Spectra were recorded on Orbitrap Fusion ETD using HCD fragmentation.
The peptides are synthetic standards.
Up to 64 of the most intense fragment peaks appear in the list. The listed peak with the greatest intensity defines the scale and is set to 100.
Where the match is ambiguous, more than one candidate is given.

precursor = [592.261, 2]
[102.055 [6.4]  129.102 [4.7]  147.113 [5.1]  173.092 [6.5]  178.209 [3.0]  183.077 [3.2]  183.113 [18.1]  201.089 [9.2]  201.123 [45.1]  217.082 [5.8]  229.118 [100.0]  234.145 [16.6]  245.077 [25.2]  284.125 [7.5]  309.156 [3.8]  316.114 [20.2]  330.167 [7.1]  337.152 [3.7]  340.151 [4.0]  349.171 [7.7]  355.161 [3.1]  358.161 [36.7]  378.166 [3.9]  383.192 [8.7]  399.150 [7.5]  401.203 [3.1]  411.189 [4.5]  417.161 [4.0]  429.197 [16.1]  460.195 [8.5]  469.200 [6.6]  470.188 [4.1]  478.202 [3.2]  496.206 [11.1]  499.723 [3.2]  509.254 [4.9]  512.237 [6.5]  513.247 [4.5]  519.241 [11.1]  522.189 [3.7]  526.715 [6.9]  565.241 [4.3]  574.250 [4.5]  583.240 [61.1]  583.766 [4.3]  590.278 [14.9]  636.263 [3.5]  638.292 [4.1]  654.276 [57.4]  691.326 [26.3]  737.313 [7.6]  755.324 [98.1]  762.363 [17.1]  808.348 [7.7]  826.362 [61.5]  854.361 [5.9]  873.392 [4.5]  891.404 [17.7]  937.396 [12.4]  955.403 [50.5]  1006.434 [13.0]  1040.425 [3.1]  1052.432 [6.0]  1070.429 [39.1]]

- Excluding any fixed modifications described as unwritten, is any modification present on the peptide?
  Yes, namely oxidation on M8.

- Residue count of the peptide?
  Residue count: 11.

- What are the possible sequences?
  LDEATASM(+15.99)DSK
Reliability: 0.99

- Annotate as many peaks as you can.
  b2+: 229.118
y7+: 755.324
y8+: 826.362
y5+: 583.240
y6+: 654.276
y9+: 955.403
a2+: 201.123
y10+: 1070.429
b3+: 358.161
y7-CH4SO+: 691.326
int DE: 245.077
int DEA: 316.114
y9-CH4SO+: 891.404
y8-CH4SO+: 762.363
y2+: 234.145
b4+: 429.197
y6-CH4SO+: 590.278
y10-CH4SO+: 1006.434
y9-H2O+: 937.396
y5-CH4SO+: 519.241
y4+: 496.206
int EA: 201.089
y8-H2O+: 808.348
y3+: 349.171
y7-H2O+: 737.313
a3+: 330.167
y10-H2O++: 526.715
y9-H2O++: 469.200
int AT: 173.092
b5-H2O+: 512.237
imm. E: 102.055
int DE-CO: 217.082
y1+: 147.113
y1-H2O+: 129.102
b4-H2O+: 411.189
b5-H2O+ M+1: 513.247
b3-H2O+: 340.151
int DEAT: 417.161
y7++: 378.166
y6-H2O+: 636.263
int EA-H2O: 183.077
y9++: 478.202
a4+: 401.203

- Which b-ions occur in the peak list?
  b2, b3 and b4.

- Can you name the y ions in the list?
  y1, y2, y3, y4, y5, y6, y7, y8, y9 and y10.

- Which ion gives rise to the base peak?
  Ion: b2+. m/z: 229.118. Corresponds to the first 2 residues (LD), charge 1+.

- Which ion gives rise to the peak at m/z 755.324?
  The ion y7+ accounts for m/z 755.324: the last 7 residues (TASMDSK), charge 1+.